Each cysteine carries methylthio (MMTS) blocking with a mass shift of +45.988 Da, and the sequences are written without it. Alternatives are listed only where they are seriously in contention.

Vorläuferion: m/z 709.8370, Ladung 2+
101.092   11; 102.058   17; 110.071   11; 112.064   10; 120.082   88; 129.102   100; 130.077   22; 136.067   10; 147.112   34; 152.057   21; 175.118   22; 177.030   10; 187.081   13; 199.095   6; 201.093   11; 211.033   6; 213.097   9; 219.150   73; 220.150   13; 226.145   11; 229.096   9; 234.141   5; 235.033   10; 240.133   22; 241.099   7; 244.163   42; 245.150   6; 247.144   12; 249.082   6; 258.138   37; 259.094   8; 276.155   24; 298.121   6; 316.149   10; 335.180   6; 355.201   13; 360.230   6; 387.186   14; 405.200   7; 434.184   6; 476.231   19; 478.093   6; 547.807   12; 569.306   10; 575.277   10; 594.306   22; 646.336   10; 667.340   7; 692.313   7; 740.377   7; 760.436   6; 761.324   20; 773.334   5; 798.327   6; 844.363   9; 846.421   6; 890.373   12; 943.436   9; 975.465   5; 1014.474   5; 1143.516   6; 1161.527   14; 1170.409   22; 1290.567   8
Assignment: KEGEEAEAVAEEK (99%)
Calculated monoisotopic mass: 1417.6573 Da; Bonds covered: 10 of 12; Order taken from the database: G3-E4, A6-E7
Peak identities:
ion	m/z
y1-H2O+	129.102
y1+	147.112
b2-H2O+	240.133
y2+	276.155
y3-H2O+	387.186
y3+	405.200
y4+	476.231
y6+	646.336
b7+	773.334
b8+	844.363
y8+	846.421
b9+	943.436
y9+	975.465
b10+	1014.474
b11+	1143.516
y11+	1161.527
y12+	1290.567

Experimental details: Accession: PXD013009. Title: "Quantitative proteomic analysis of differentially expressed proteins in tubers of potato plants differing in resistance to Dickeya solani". Source organism: Solanum tuberosum. Conditions of this sample: material: tuber tissue. Peptides were generated by digestion with trypsin. The mass spectrometer was Q Exactive.